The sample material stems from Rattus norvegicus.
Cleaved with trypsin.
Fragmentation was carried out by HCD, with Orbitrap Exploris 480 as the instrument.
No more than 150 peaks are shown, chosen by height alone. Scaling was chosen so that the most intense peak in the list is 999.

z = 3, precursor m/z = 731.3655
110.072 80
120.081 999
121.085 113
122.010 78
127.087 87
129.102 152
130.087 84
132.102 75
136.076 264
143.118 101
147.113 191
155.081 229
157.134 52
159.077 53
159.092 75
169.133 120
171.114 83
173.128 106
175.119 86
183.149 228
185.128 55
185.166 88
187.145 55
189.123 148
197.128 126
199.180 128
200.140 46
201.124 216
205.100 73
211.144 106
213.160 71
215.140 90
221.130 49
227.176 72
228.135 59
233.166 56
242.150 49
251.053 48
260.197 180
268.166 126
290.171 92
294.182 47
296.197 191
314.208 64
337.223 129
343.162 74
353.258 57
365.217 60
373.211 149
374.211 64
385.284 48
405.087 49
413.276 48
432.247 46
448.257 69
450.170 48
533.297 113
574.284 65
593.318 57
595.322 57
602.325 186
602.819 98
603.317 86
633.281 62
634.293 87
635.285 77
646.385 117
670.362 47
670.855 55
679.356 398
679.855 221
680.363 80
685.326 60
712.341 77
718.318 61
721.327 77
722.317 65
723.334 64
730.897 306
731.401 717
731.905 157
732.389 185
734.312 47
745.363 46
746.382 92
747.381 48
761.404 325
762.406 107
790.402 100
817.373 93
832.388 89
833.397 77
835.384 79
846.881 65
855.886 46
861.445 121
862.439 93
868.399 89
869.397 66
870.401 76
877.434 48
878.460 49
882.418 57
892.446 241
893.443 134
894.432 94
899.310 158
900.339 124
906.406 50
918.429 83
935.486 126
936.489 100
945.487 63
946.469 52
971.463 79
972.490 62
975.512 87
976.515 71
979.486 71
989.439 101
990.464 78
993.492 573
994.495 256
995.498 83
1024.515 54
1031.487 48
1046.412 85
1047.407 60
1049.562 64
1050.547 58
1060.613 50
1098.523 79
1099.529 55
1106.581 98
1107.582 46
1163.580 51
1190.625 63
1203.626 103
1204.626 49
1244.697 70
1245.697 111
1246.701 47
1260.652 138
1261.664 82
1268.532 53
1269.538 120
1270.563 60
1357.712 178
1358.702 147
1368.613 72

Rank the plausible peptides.
LSLVC[Methylthio]DSAPGPITMDLTGDLK
Probability: 99%

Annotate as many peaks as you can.
- 129.102: y1-H2O
- 130.087: y1-NH3
- 147.113: y1
- 173.128: a2
- 201.124: b2
- 260.197: y2
- 268.166: int(GPI)
- 296.197: b3-H2O
- 314.208: b3
- 365.217: int(PGPI)
- 385.284: a4
- 413.276: b4
- 432.247: y4
- 533.297: y5
- 593.318: y11-H2O^2
- 602.325: y11^2
- 646.385: y6
- 679.356: y13^2
- 679.855: y13^2 isotope
- 761.404: y7
- 762.406: y7 isotope
- 892.446: y8
- 893.443: y8 isotope
- 989.439: b10
- 993.492: y9
- 994.495: y9 isotope
- 995.498: y9 2nd isotope
- 1031.487: y20-NH3^2
- 1106.581: y10
- 1107.582: y10 isotope
- 1203.626: y11
- 1204.626: y11 isotope
- 1260.652: y12
- 1261.664: y12 isotope
- 1357.712: y13